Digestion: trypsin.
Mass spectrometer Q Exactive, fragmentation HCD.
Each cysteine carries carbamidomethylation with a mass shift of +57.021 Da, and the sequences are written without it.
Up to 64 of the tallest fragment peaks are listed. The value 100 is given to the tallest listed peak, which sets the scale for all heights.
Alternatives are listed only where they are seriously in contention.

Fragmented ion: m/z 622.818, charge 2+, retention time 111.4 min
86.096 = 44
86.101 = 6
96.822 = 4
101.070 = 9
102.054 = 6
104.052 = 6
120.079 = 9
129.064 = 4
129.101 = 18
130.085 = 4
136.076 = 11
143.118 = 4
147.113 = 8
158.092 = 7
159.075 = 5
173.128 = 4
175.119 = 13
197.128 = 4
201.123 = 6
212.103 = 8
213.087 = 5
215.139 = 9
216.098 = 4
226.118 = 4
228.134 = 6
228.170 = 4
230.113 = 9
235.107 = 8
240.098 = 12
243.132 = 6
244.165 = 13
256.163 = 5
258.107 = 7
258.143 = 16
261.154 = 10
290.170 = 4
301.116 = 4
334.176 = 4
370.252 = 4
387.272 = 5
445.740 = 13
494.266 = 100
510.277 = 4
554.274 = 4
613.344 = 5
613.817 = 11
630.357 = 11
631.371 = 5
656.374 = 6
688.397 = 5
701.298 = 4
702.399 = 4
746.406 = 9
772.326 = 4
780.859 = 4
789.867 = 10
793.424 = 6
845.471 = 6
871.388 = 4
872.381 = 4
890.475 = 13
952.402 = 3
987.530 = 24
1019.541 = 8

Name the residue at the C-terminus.
Arginine (R).

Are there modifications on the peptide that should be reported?
No, none.

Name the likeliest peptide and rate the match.
QEPPYGADVLR - 99%

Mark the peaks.
86.096 (L/I immonium), 101.070 (a1), 102.054 (E immonium), 136.076 (Y immonium), 158.092 (y1-NH3), 175.119 (y1), 230.113 (a2), 240.098 (b2-H2O), 258.107 (b2), 387.272 (y3), 445.740 (y8++), 494.266 (y9++), 613.817 (precursor-H2O++), 630.357 (y6), 793.424 (y7), 890.475 (y8), 987.530 (y9)

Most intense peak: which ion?
The peak at m/z 494.266 is the ion y9++, which here means the last 9 residues (PPYGADVLR), charge 2+.